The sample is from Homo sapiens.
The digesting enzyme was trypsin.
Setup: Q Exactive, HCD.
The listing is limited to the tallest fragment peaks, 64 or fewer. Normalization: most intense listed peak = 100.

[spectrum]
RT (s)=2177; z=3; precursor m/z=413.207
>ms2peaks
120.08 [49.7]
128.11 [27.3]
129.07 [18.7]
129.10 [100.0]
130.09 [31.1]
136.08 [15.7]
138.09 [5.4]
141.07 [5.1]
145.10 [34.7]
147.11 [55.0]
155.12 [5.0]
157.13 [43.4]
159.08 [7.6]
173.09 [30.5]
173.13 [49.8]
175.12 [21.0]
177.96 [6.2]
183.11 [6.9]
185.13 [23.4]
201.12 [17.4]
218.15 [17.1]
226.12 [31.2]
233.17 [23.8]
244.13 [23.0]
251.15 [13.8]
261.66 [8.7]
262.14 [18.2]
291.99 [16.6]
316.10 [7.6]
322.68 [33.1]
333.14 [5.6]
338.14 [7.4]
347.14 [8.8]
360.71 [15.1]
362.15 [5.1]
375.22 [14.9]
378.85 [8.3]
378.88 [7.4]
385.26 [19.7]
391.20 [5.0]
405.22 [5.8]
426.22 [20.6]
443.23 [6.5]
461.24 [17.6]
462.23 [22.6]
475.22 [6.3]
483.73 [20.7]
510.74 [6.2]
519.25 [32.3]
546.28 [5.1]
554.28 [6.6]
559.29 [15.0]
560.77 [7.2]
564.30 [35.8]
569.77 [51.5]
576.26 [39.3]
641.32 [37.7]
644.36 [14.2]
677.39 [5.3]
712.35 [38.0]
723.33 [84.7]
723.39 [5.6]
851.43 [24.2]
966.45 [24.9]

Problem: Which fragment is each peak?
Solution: y1 at 147.11, y2 at 218.15, y4 at 461.24, y5 at 576.26, y6 at 723.33, y7 at 851.43, y7²⁺ at 426.22, y8 at 966.45, y8²⁺ at 483.73, y9²⁺ at 519.25, y10²⁺ at 569.77, b2 at 201.12, b9²⁺ at 510.74, y1-H2O at 129.10, y1-NH3 at 130.09, y4-H2O at 443.23, y8-NH3²⁺ at 475.22, y10-H2O²⁺ at 560.77, b2-H2O at 183.11, a2 at 173.13, internal TA-CO at 145.10, internal TA at 173.09, internal DK at 244.13, internal DKF at 391.20, internal ADKF at 462.23, immonium F at 120.08

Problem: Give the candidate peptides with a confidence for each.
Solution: VTADKFDENAK
Estimated confidence: 0.99

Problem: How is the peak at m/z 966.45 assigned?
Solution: m/z 966.45 represents y8, namely the last 8 residues (DKFDENAK), charge 1+.

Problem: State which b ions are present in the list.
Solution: b2 and b9.

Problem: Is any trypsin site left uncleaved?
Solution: missed=1; after K5.